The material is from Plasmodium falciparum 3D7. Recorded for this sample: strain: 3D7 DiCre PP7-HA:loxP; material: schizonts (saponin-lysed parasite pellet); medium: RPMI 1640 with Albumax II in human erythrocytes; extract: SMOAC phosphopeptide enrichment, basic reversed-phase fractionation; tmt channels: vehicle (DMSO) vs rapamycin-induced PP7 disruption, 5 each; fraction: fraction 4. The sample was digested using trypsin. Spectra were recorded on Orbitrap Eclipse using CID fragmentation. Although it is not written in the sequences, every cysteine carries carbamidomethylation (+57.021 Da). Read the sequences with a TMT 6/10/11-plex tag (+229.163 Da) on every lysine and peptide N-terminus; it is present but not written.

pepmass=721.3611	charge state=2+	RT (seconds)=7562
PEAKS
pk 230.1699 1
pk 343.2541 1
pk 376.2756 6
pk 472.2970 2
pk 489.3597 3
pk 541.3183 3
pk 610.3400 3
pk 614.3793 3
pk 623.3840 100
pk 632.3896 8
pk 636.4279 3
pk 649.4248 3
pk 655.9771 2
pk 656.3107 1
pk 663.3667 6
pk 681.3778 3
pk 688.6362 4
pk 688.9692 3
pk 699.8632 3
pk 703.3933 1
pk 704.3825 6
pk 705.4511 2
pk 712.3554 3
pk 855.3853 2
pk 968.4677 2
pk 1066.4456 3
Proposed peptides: {"IES[+79.9663]S[+79.9663]FLK": "99%"}
Modifications: phosphorylation on S3 and phosphorylation on S4; Calculated mass: 1440.7072 Da; Error: +0.3 ppm; Explained intensity: 18%; Cleavages seen: 5 of 6; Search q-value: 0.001; Protein match: Chloroquine resistance marker protein (PF3D7_1343800, C0H5G6); Location: 2796-2802
Explained peaks: [(230.1699, "cleaved tag"), (343.2541, "b1"), (376.2756, "y1"), (472.2970, "b2"), (489.3597, "y2"), (541.3183, "b3-H3PO4"), (636.4279, "y3"), (705.4511, "y4-H3PO4"), (712.3554, "p-H2O²⁺"), (855.3853, "b5-H3PO4"), (968.4677, "b6-H3PO4"), (1066.4456, "b6")]